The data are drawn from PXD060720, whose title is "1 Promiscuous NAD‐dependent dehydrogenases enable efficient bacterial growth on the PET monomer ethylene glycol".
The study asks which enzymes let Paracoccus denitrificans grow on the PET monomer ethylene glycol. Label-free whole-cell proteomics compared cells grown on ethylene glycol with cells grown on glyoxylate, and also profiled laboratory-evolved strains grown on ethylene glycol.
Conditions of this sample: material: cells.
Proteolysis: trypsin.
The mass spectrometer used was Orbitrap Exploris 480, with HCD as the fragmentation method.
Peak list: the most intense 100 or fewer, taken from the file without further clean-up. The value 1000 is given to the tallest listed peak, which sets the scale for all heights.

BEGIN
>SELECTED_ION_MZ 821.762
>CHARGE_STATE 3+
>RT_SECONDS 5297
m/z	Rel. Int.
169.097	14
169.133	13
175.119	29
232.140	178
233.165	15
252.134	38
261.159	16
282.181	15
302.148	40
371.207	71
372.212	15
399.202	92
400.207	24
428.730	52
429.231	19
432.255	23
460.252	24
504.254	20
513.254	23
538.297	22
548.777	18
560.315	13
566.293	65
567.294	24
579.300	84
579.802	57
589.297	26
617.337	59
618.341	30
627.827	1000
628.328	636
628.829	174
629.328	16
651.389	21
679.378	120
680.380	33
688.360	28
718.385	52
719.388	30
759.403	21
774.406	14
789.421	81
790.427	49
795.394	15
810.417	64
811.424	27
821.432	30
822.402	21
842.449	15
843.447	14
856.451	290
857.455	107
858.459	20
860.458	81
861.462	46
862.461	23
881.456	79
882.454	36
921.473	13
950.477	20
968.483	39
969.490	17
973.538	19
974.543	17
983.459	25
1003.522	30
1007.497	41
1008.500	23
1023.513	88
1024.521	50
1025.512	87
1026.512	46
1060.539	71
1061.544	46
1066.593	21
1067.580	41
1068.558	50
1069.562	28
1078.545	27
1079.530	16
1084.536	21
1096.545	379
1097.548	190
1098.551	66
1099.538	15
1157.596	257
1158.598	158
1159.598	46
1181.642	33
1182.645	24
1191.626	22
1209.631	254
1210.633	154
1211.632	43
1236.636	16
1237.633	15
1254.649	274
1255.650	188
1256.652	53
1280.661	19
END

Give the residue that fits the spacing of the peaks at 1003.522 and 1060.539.
A gap of 57.017 fits glycine (G), residue mass 57.021.

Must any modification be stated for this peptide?
No modification to report.

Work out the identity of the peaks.
169.097 -> internal PA; 175.119 -> y1; 232.140 -> y2; 252.134 -> internal PPG; 282.181 -> internal ALP; 302.148 -> internal PGF; 399.202 -> internal PPGF; 400.207 -> internal PPGF M+1; 428.730 -> y8++; 429.231 -> y8++ M+1; 460.252 -> y4; 504.254 -> b10-H2O++; 513.254 -> b10++; 538.297 -> a5; 548.777 -> b11++; 566.293 -> b5; 567.294 -> internal PPGFPA; 579.300 -> y11++; 579.802 -> y11++ M+1; 589.297 -> y5; 627.827 -> y12++; 628.328 -> y12++ M+1; 628.829 -> y12++ M+2; 629.328 -> y12++ M+3; 679.378 -> b6; 680.380 -> b6 M+1; 688.360 -> y6; 759.403 -> y7; 810.417 -> b7; 811.424 -> b7 M+1; 856.451 -> y8; 857.455 -> y8 M+1; 858.459 -> y8 M+2; 881.456 -> b8; 882.454 -> b8 M+1; 950.477 -> b9-H2O; 968.483 -> b9; 969.490 -> b9 M+1; 1003.522 -> y9; 1007.497 -> b10-H2O; 1008.500 -> b10-H2O M+1; 1025.512 -> b10; 1026.512 -> b10 M+1; 1060.539 -> y10; 1061.544 -> y10 M+1; 1096.545 -> b11; 1097.548 -> b11 M+1; 1098.551 -> b11 M+2; 1157.596 -> y11; 1158.598 -> y11 M+1; 1159.598 -> y11 M+2; 1181.642 -> a12; 1182.645 -> a12 M+1; 1191.626 -> b12-H2O; 1209.631 -> b12; 1210.633 -> b12 M+1; 1211.632 -> b12 M+2; 1236.636 -> y12-H2O; 1237.633 -> y12-H2O M+1; 1254.649 -> y12; 1255.650 -> y12 M+1; 1256.652 -> y12 M+2

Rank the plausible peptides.
ITVDHIMASGALPPGFPAVEIDGR
Est. probability: 0.99

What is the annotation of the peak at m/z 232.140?
m/z 232.140: y2, the last 2 residues (GR), charge 1+.